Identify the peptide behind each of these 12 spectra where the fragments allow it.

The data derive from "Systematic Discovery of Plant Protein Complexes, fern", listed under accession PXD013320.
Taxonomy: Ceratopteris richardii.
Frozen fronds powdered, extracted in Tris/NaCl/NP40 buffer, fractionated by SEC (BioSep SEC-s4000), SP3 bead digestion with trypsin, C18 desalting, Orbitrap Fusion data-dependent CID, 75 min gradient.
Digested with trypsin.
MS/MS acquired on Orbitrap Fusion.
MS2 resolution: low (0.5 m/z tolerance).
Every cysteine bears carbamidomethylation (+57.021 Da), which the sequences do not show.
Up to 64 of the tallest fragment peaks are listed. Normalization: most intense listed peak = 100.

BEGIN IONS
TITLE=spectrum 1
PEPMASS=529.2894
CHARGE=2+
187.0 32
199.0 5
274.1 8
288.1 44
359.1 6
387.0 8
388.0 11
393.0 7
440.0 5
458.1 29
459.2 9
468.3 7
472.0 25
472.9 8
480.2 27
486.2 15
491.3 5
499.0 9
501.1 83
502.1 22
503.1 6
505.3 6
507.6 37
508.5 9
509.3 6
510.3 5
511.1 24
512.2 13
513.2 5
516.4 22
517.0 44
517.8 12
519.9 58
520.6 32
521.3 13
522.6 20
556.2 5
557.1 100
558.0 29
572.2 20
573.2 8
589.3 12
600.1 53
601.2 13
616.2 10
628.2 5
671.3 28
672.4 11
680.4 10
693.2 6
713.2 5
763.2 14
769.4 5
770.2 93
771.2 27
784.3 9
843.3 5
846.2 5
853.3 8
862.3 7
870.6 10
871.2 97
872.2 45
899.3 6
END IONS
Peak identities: 187.0 y2 | 288.1 y3 | 458.1 y5 | 557.1 y6 | 713.2 y8 | 501.1 b5 | 600.1 b6 | 770.2 b8 | 871.2 b9 | 440.0 y5-H2O | 853.3 b9-H2O | 843.3 a9 | 519.9 prec-H2O++ | 459.2 y5 isotope | 502.1 b5 isotope | 558.0 y6 isotope | 601.2 b6 isotope | 771.2 b8 isotope | 872.2 b9 isotope
ID: LACGVVGLTPA
Conf.: 98%
Other candidates: none
PTMs: only the fixed ones
Chemical formula: C46H80N12O14S
Error: +0.5 ppm
Order taken from the database: L1-C3, G4-V5, G7-L8, P10-A11

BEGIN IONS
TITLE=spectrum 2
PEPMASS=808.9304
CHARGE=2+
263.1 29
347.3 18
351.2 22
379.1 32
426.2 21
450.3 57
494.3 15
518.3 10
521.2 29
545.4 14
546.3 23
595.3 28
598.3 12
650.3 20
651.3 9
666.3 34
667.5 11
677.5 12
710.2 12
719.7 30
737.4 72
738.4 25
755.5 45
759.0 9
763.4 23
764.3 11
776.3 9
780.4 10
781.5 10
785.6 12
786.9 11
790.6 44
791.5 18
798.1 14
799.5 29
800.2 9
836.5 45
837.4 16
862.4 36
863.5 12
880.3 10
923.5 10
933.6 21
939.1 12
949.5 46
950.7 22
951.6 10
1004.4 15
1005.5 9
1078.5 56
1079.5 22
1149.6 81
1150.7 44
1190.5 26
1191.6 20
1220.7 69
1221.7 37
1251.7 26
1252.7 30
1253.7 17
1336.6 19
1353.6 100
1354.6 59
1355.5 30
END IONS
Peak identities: 494.3 y4 | 595.3 y5 | 666.3 y6 | 737.4 y7 | 836.5 y8 | 949.5 y9 | 1078.5 y10 | 1149.6 y11 | 1220.7 y12 | 781.5 b8 | 880.3 b9 | 1252.7 b13 | 347.3 y3-H2O | 379.1 b4-H2O | 450.3 b5-H2O | 521.2 b6-H2O | 650.3 b7-H2O | 763.4 b8-H2O | 862.4 b9-H2O | 933.6 b10-H2O | 923.5 a10 | 651.3 b7-H2O isotope | 738.4 y7 isotope | 764.3 b8-H2O isotope | 837.4 y8 isotope | 863.5 b9-H2O isotope | 950.7 y9 isotope | 1079.5 y10 isotope | 1150.7 y11 isotope | 1221.7 y12 isotope | 1253.7 b13 isotope
ID: EPGIAAELVAATEAFK
Conf.: 99%
Other candidates: none
PTMs: none
Chemical formula: C73H117N17O24
Error: +0.3 ppm
Order taken from the database: E1-I4, A14-K16

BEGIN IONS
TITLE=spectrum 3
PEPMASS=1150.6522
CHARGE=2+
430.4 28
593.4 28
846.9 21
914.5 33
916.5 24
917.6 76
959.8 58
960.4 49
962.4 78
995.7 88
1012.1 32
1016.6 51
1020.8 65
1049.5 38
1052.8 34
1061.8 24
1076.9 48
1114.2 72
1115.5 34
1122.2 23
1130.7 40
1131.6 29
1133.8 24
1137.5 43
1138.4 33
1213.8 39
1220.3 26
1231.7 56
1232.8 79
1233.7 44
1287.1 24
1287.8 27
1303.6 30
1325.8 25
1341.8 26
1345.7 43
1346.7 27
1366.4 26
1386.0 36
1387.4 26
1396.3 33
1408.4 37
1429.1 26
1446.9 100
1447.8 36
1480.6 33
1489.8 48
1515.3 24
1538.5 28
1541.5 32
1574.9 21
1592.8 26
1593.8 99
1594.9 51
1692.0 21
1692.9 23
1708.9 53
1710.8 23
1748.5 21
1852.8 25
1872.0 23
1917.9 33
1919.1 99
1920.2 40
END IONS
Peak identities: 430.4 y3 | 593.4 y4 | 916.5 y7 | 1130.7 y9 | 1231.7 y10 | 1592.8 y13 | 1692.0 y14 | 846.9 y14++ | 1917.9 y16 | 959.8 y16++ | 1574.9 y13-H2O | 1131.6 y9 isotope | 1692.9 y14 isotope
ID: VLGLPEVFTITDVPLLYPWK
Conf.: 90%
Other candidates: none
PTMs: none
Chemical formula: C114H174N22O28
Error: +1.3 ppm
Order taken from the database: V1-L4, P5-E6, F8-I10, D12-V13, P14-L16, P18-K20

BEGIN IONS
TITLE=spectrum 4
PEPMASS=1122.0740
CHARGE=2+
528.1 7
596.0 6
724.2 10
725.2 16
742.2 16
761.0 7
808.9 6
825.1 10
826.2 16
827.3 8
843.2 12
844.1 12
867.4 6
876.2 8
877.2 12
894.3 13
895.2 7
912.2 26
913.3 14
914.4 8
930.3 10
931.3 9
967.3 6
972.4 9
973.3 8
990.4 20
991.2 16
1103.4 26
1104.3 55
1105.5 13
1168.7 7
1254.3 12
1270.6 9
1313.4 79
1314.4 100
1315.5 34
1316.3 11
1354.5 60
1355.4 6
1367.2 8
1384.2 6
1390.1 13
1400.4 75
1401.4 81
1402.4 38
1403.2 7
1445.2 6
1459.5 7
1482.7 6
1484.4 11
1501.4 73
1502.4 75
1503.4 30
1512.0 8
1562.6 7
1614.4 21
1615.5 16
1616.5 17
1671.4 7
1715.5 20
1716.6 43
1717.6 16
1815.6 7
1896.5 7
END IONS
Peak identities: 761.0 y7 | 876.2 y8 | 990.4 y9 | 1103.4 y10 | 1313.4 y12 | 1400.4 y13 | 1501.4 y14 | 1614.4 y15 | 1715.5 y16 | 528.1 b5 | 742.2 b7 | 843.2 b8 | 930.3 b9 | 1367.2 b13 | 1482.7 b14 | 1896.5 b18 | 1484.4 y14-NH3 | 724.2 b7-H2O | 725.2 b7-NH3 | 825.1 b8-H2O | 826.2 b8-NH3 | 912.2 b9-H2O | 827.3 b8-NH3 isotope | 991.2 y9 isotope | 1401.4 y13 isotope | 1502.4 y14 isotope | 1615.5 y15 isotope
ID: NADQVTLTSPILNDGELDSLK
Conf.: 99%
Other candidates: none
PTMs: none
Chemical formula: C95H159N25O37
Error: +0.3 ppm
Order taken from the database: N1-V5, P10-I11, G15-D18, S19-K21

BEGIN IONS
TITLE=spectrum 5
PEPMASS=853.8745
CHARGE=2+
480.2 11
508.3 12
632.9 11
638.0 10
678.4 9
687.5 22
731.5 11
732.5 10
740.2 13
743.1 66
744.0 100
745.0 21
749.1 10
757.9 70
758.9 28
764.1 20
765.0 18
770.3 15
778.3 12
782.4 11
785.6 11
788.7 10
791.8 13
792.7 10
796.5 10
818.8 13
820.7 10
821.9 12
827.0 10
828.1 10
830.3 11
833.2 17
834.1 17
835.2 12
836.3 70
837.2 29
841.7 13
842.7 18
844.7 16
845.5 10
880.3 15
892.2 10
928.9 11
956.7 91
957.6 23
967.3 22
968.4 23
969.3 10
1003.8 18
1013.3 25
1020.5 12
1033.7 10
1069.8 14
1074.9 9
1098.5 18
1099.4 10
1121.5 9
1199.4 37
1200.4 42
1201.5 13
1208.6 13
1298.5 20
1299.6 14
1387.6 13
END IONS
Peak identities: 880.3 y7 | 967.3 y8 | 1098.5 y9 | 1199.4 y10 | 1298.5 y11 | 508.3 b5 | 740.2 b7 | 480.2 a5 | 844.7 prec-H2O++ | 1099.4 y9 isotope | 1299.6 y11 isotope
ID: GFGFVTMSTEEEMNK
Conf.: 90%
Other candidates: none
PTMs: none
Chemical formula: C73H111N17O26S2
Error: +1.0 ppm
Order taken from the database: G1-F4, T9-K15

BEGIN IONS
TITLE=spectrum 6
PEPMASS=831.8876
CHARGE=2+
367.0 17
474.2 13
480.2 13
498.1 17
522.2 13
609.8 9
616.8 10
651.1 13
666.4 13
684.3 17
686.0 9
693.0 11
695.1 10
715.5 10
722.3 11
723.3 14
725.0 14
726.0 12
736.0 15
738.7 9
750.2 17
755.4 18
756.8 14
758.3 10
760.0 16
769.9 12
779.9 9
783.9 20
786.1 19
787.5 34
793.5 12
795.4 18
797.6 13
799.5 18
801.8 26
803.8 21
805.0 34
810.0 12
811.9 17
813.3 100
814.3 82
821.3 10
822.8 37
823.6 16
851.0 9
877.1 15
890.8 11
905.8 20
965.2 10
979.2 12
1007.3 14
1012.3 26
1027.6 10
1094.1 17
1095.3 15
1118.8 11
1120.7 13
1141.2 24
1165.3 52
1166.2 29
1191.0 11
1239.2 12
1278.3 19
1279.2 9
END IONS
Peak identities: 651.1 y5 | 979.2 y8 | 1094.1 y9 | 1165.3 y10 | 1278.3 y11 | 498.1 b5 | 684.3 b7 | 1012.3 b10 | 367.0 b4-H2O | 822.8 prec-H2O++ | 1095.3 y9 isotope | 1166.2 y10 isotope | 1279.2 y11 isotope
ID: SPVTIADQEAEEAM[+15.9949]R
Conf.: 99%
Other candidates: none
PTMs: oxidation on M14
Chemical formula: C67H111N19O28S
Error: +2.4 ppm
Order taken from the database: S1-T4, Q8-A10, E11-R15

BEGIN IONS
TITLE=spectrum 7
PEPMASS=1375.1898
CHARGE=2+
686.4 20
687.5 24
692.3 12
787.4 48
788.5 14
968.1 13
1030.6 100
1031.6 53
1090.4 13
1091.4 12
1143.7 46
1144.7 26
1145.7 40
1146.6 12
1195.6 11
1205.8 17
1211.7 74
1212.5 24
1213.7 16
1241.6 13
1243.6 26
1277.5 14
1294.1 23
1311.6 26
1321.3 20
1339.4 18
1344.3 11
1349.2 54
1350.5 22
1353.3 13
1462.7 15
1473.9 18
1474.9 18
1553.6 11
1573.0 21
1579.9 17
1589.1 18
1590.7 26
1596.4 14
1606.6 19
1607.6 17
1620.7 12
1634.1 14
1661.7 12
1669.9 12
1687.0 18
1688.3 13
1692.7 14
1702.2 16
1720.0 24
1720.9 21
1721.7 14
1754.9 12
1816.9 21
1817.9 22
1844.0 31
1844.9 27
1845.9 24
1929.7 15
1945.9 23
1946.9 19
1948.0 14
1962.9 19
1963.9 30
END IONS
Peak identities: 686.4 y6 | 787.4 y7 | 1030.6 y9 | 1143.7 y10 | 1844.0 y17 | 1277.5 b12 | 1720.0 b16 | 1962.9 b18 | 1754.9 y16-H2O | 1945.9 b18-NH3 | 788.5 y7 isotope | 1031.6 y9 isotope | 1144.7 y10 isotope | 1720.9 b16 isotope | 1844.9 y17 isotope | 1946.9 b18-NH3 isotope
ID: SFNNSENIASNVTEVIGWTPLVETK
Conf.: 90%
Other candidates: none
PTMs: none
Chemical formula: C121H189N31O42
Error: +1.6 ppm
Order taken from the database: S1-I8, A9-V12, T13-V15, G17-W18, P20-K25

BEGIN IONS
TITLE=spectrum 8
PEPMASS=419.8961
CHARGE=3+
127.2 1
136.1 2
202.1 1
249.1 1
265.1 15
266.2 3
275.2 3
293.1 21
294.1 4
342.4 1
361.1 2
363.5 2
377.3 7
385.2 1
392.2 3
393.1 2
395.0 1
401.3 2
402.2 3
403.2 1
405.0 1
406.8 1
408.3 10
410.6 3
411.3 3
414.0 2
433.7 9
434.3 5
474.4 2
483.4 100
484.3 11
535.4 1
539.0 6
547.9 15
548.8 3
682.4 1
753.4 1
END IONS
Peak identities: 682.4 y5 | 377.3 y6++ | 433.7 y7++ | 483.4 y8++ | 547.9 y9++ | 293.1 b2 | 392.2 b3 | 539.0 y9-H2O++ | 275.2 b2-H2O | 265.1 a2 | 414.0 prec-H2O+++
ID: YEVLAAHLWR
Conf.: 99%
Other candidates: none
PTMs: none
Chemical formula: C60H88N16O14
Error: -0.1 ppm
Order taken from the database: A6-R10

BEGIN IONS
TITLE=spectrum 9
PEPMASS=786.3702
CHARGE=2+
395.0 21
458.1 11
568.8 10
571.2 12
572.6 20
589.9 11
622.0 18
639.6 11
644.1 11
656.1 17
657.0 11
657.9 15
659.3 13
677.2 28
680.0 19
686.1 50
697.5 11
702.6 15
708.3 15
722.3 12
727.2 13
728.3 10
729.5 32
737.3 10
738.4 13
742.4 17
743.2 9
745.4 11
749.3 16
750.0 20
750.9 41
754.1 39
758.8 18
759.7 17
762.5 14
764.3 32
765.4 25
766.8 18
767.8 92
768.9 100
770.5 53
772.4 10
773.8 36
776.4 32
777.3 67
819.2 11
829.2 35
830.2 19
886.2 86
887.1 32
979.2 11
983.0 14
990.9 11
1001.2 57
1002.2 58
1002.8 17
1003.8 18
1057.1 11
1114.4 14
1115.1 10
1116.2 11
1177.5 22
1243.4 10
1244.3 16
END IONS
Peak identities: 395.0 y3 | 829.2 y7 | 886.2 y8 | 1001.2 y9 | 1114.4 y10 | 1243.4 y11 | 458.1 b4 | 571.2 b5 | 686.1 b6 | 743.2 b7 | 1177.5 b11 | 777.3 prec-H2O++ | 830.2 y7 isotope | 887.1 y8 isotope
ID: LSQELDGPSSYGYR
Conf.: 99%
Other candidates: none
PTMs: none
Chemical formula: C68H102N18O25
Error: -0.3 ppm
Order taken from the database: L1-Q3, P8-Y11, G12-R14

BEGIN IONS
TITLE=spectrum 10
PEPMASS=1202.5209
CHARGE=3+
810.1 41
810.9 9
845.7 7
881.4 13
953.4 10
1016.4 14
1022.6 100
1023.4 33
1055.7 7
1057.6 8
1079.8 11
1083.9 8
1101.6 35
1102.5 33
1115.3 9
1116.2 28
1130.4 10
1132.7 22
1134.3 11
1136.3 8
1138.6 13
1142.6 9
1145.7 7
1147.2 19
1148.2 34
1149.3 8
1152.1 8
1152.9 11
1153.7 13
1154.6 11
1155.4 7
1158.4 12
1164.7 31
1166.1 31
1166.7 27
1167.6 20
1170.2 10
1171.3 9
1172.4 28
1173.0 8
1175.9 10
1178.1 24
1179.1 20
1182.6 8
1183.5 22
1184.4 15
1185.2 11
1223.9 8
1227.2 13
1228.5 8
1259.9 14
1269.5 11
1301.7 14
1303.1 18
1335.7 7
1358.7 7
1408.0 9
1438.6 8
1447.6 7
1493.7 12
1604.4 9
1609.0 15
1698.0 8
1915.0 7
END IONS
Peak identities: 1335.7 y13 | 810.1 y16++ | 845.7 y17++ | 1022.6 y21++ | 1079.8 y22++ | 1172.4 y24++ | 1301.7 y27++ | 1438.6 y30++ | 1101.6 y34+++ | 1447.6 b15 | 1136.3 b24++ | 1358.7 b14-H2O
ID: ESSPSDQSGETSAIADPGEAAPADQDKDSPSGSDTAK
Conf.: 90%
Other candidates: none
PTMs: none
Chemical formula: C143H225N41O68
Error: +0.0 ppm
Order taken from the database: E1-S3, P4-Q7, S8-E10, T11-A13, I14-A15, P17-A20, P22-D24, Q25-K37

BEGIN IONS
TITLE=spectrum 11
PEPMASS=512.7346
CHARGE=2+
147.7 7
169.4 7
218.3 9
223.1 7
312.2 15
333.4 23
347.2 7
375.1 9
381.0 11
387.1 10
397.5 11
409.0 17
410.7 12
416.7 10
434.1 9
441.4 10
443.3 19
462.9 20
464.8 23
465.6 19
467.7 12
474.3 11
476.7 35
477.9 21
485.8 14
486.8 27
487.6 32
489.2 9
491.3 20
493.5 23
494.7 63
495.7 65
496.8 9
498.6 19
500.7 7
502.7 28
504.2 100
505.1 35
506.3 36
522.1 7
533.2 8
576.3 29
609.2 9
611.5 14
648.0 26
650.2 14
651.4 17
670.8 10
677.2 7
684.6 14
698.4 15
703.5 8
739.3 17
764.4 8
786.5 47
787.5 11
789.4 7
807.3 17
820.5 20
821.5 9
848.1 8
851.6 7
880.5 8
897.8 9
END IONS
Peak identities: 218.3 y2 | 650.2 y6 | 820.5 y8 | 410.7 y8++ | 375.1 b4 | 807.3 b8 | 789.4 b8-H2O | 347.2 a4 | 821.5 y8 isotope
ID: GM[+15.9949]AVEDSTAK
Conf.: 85%
Other candidates: none
PTMs: oxidation on M2
Chemical formula: C40H69N11O18S
Error: +0.4 ppm
Order taken from the database: G1-M2, A3-V4, E5-T8, A9-K10

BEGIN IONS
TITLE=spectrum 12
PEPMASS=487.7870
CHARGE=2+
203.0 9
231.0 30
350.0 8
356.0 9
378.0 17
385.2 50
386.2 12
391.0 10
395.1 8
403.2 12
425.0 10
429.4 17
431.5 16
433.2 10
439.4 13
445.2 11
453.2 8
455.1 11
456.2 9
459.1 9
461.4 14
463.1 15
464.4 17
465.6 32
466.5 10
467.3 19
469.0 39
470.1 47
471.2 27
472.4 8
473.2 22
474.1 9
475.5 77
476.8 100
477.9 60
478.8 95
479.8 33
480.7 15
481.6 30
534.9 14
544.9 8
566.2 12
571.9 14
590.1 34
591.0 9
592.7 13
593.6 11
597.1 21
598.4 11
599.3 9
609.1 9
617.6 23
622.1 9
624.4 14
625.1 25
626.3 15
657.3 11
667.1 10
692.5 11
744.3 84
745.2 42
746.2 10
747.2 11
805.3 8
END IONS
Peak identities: 385.2 y3 | 597.1 y5 | 744.3 y6 | 231.0 b2 | 378.0 b3 | 590.1 b5 | 203.0 a2 | 350.0 a3 | 478.8 prec-H2O++ | 386.2 y3 isotope | 591.0 b5 isotope | 745.2 y6 isotope
ID: TEFLVPLR
Conf.: 80%
Other candidates: none